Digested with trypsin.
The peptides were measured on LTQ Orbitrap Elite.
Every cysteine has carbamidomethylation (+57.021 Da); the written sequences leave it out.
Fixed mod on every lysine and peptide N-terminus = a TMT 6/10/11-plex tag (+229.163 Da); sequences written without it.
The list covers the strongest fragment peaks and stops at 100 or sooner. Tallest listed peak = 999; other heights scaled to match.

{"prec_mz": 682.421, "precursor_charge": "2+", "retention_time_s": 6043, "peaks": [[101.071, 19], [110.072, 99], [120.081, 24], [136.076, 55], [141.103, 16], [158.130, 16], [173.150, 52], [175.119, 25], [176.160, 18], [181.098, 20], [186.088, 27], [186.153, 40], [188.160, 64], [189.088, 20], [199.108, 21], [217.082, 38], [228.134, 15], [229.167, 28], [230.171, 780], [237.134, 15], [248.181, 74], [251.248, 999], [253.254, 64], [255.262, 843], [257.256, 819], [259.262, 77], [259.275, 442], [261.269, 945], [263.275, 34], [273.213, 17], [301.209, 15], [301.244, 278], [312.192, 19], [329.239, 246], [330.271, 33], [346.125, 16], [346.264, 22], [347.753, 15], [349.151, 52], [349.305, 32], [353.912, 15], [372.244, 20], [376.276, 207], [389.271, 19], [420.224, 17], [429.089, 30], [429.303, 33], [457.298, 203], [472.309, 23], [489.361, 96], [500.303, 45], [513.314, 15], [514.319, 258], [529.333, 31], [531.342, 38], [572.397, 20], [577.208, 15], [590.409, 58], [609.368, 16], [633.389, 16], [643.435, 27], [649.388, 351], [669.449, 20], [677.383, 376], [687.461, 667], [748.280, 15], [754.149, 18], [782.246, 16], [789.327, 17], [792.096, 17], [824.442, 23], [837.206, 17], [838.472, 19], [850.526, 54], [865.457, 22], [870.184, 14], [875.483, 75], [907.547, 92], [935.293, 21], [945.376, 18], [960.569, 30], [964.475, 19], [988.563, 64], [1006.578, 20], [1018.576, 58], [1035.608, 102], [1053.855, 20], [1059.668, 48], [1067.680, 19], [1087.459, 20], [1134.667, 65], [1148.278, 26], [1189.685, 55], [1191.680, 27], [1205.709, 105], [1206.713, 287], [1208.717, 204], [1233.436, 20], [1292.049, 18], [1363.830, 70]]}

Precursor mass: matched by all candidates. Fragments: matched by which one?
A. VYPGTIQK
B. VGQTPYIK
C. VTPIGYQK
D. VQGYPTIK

D, that is, VQGYPTIK. Ion types: b and y; matched: 4 for A, 8 for B, 4 for C and 13 for D.

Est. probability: 99%
Peak annotations:
  376.276 y1
  489.361 y2
  590.409 y3
  687.461 y4
  850.526 y5
  907.547 y6
  1035.608 y7
  329.239 b1
  457.298 b2
  514.319 b3
  677.383 b4
  875.483 b6
  988.563 b7
  572.397 y3-18
  669.449 y4-18
  1018.576 y7-17
  301.244 a1
  429.303 a2
  649.388 a4
  960.569 a7
  1363.830 prec
  312.192 internal-PTI
  349.151 internal-QGY
  101.071 Imm-Q
  136.076 Imm-Y
  230.171 whole tag